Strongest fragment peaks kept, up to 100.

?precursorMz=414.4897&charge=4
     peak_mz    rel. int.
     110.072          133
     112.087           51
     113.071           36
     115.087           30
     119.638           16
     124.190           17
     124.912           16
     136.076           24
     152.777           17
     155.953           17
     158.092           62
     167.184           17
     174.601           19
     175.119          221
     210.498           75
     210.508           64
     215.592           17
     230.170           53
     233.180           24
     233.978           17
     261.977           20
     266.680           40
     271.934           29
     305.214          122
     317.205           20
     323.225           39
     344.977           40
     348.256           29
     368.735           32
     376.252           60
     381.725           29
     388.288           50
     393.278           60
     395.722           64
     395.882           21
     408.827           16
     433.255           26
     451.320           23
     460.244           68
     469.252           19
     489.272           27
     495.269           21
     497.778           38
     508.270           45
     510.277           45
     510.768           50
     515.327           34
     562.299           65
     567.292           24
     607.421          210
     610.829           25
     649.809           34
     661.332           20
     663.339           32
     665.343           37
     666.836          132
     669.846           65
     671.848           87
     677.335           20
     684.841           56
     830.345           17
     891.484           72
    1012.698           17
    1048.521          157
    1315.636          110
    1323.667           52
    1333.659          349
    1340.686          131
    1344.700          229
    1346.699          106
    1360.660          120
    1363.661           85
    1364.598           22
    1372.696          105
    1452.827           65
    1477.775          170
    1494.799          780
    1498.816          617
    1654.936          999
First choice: (tmtpro)-AREEEEK(tmtpro)R, secure, 99%
Modified residues: a TMTpro tag on the N-terminus and a TMTpro tag on K7
Formula: C57[13C]14H121N17[15N]4O23
Error: +0.1 ppm
Bond coverage: 7 of 7
Observed mass: 1653.930 Da
Ion assignments: 1654.936: precursor, 175.119: y1, 607.421: y2, 1048.521: b6, 305.214: cleaved tag, 460.244: b5²⁺, 562.299: y6²⁺, 395.722: b4²⁺, 158.092: y1-NH3, 376.252: b1, 112.087: immonium R-NH3, 266.680: b2²⁺, 497.778: y5²⁺, 515.327: b2-NH3, 368.735: y3²⁺, 348.256: a1, 433.255: y4²⁺

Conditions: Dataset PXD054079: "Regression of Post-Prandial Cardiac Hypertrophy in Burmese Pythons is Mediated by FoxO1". The specimen is from Python bivittatus. Conditions of this sample: material: heart ventricle tissue; mixed: pooled feeding timepoints (TMT multiplex). Digest: trypsin. The mass spectrometer was Q Exactive HF-X. Fragment m/z values are singly charged equivalents where a charge could be assigned, and as recorded otherwise.